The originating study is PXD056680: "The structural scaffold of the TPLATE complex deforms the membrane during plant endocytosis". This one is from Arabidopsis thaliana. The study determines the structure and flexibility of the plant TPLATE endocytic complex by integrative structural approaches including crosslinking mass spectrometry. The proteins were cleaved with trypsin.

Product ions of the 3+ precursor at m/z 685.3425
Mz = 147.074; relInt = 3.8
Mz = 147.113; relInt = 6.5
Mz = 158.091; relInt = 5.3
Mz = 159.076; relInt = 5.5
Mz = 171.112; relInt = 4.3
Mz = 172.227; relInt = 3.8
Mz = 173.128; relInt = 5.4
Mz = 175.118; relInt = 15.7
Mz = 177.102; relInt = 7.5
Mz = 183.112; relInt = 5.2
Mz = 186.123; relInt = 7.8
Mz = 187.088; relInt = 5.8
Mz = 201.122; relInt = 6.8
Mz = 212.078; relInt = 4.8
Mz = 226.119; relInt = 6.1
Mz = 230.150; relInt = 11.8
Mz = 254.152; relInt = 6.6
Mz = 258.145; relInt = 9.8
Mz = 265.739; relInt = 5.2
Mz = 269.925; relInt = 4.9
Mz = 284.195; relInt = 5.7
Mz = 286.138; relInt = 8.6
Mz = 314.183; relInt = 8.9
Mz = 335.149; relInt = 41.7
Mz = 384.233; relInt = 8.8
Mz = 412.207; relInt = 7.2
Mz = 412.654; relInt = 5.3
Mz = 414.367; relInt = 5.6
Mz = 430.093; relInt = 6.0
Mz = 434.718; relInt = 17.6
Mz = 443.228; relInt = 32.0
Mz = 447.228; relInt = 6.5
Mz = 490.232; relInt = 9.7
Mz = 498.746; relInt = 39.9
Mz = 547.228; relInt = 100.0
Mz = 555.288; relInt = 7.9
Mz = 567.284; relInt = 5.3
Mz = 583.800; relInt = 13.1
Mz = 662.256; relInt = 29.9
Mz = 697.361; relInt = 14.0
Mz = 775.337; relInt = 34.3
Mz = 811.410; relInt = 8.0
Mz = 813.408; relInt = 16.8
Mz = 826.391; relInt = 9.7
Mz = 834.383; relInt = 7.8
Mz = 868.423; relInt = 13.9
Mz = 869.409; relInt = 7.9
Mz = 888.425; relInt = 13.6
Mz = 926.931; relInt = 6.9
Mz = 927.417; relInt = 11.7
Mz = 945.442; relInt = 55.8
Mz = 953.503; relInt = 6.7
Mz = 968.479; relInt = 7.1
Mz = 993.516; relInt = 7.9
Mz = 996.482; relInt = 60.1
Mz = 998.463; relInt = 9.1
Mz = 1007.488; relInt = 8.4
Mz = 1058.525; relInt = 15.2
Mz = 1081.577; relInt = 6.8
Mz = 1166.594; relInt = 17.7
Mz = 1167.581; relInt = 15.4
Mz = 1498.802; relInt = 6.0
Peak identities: 175.118 (y1) | 335.149 (y2) | 547.228 (y4) | 662.256 (y5) | 775.337 (y6) | 888.425 (y7) | 945.442 (y8) | 1058.525 (y9) | 171.112 (b1) | 384.233 (b3) | 697.361 (b6) | 811.410 (b7) | 868.423 (b8) | 434.718 (b8++) | 996.482 (b9) | 498.746 (b9++) | 555.288 (b10++) | 1166.594 (b11) | 583.800 (b11++) | 158.091 (y1-NH3) | 490.232 (b9-NH3++) | 284.195 (IGI internal)
Top hit: (cam)-IGRPTDNGQIGIIDPDC(cam)R
How sure: likely, 70%
Other contenders: none close